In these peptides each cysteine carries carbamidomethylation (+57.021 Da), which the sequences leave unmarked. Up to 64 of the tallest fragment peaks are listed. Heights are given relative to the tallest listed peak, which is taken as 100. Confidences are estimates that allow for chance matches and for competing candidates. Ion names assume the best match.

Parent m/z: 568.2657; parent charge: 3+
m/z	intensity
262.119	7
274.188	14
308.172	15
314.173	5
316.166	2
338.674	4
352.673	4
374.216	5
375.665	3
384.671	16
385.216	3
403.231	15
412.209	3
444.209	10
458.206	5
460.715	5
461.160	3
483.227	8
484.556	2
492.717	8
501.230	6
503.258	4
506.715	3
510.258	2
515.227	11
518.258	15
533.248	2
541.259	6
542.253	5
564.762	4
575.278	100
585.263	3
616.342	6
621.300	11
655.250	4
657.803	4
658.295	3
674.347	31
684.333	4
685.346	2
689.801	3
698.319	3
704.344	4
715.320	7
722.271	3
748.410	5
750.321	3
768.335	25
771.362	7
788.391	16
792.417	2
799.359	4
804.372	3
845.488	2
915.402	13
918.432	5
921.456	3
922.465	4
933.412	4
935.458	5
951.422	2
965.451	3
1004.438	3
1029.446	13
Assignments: 274.188 y2 +VR; 403.231 y3 +E; 518.258 y4 +D; 575.278 y5 +G; 674.347 y6 +V; 788.391 y7 +N; 935.458 y8 +F; 698.319 y12^2; 308.172 b3 +IGH; 621.300 b6 +PSE; 768.335 b7 +M[Oxidation]; 384.671 b7^2; 915.402 b8 +F; 458.206 b8^2; 1029.446 b9 +N; 515.227 b9^2; 564.762 b10^2 +V; 385.216 y3-H2O; 501.230 y4-NH3; 771.362 y7-NH3; 918.432 y8-NH3; 689.801 y12-NH3^2; 750.321 b7-H2O; 375.665 b7-H2O^2; 965.451 b9-CH4SO; 506.715 b9-NH3^2; 262.119 int. FN
Proposed peptide: IGHPSEM[Oxidation]FNVGDEVR
Probability correct: 99%
Theoretical neutral mass: 1701.7781 Da; Intensity explained: 70%; Cleavages seen: 9 of 14; From protein: Small ribosomal subunit protein bS1 (rpsA, Q1D5U8); Residues: 244-258

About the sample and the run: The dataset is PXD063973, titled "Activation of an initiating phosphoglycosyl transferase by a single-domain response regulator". Sample origin: Myxococcus xanthus DK 1622. Protease used: trypsin. MS/MS on Orbitrap Exploris 480, fragmentation by HCD.